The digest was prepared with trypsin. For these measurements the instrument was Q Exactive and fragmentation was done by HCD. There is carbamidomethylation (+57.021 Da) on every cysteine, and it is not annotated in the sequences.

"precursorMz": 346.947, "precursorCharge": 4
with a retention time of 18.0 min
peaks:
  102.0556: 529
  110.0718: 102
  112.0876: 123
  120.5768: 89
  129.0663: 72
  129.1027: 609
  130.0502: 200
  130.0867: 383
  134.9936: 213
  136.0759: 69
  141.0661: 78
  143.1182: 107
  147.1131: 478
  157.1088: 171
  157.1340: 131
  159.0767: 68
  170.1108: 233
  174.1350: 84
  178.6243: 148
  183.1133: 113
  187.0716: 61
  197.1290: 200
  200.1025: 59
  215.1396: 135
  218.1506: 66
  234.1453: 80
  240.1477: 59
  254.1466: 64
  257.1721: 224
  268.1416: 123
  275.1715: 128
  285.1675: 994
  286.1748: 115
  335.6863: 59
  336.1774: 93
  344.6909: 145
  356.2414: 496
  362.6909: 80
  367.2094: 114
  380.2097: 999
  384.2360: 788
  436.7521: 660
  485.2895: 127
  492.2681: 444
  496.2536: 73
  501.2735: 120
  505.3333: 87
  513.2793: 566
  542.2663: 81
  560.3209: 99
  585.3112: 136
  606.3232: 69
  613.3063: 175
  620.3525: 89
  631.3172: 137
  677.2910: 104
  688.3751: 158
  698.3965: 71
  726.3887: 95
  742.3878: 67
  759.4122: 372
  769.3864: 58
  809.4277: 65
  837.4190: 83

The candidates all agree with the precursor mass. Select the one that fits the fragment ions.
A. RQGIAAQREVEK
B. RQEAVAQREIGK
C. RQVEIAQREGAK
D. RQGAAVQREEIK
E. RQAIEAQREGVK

Final answer: C, RQVEIAQREGAK. b and y ions matched in the spectrum: 2 for A, 2 for B, 13 for C, 2 for D and 2 for E.

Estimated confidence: high
Marked peaks: 102.0556 immonium E; 112.0876 immonium R-NH3; 129.0663 internal-GA; 129.1027 y1-H2O; 130.0867 y1-NH3; 147.1131 y1; 159.0767 internal-EG-CO; 187.0716 internal-EG; 200.1025 internal-AQ; 218.1506 y2; 257.1721 a2; 268.1416 b2-NH3; 275.1715 y3; 285.1675 b2; 335.6863 y6-H2O^2; 336.1774 y6-NH3^2; 344.6909 y6^2; 356.2414 a3; 367.2094 b3-NH3; 380.2097 y7^2; 384.2360 b3; 436.7521 y8^2; 492.2681 y9-H2O^2; 496.2536 b4-NH3; 501.2735 y9^2; 513.2793 b4; 560.3209 y5; 606.3232 y11-NH3^2; 688.3751 y6; 742.3878 y7-NH3; 759.4122 y7